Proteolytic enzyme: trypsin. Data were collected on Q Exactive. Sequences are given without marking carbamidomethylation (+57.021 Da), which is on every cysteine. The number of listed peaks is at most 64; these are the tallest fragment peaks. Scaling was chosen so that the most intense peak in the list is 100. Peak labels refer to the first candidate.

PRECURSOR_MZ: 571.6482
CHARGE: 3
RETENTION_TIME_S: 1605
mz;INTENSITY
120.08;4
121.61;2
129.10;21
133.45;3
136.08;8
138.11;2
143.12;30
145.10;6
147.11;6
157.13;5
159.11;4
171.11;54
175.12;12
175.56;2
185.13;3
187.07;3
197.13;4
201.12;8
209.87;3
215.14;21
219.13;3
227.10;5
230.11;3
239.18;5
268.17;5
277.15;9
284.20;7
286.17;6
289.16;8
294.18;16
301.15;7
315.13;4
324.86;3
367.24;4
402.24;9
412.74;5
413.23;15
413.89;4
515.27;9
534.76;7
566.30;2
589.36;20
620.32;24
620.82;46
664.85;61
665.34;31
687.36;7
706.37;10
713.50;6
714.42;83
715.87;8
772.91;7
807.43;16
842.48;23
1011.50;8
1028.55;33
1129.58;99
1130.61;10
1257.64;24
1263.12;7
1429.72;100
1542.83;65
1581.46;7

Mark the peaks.
175.12 (y1+) | 289.16 (y2+) | 402.24 (y3+) | 714.42 (y6+) | 842.48 (y7+) | 1028.55 (y9+) | 1129.58 (y10+) | 1257.64 (y11+) | 664.85 (y12++) | 1429.72 (y13+) | 1542.83 (y14+) | 807.43 (y15++) | 171.11 (b2+) | 284.20 (b3+) | 412.74 (y7-H2O++) | 413.23 (y7-NH3++) | 620.32 (y11-H2O++) | 620.82 (y11-NH3++) | 706.37 (y13-H2O++) | 143.12 (a2+) | 157.13 (int. AL-CO) | 185.13 (int. AL) | 187.07 (int. GE) | 197.13 (int. LT-H2O) | 215.14 (int. LT) | 230.11 (int. QT) | 268.17 (int. ALT-H2O) | 286.17 (int. ALT) | 301.15 (int. TAQ) | 315.13 (int. GEQ)

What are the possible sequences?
{"VALTAQTGEQPSKINR": "99%"}

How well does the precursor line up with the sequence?
Expected m/z 571.6478; deviation +0.6 ppm.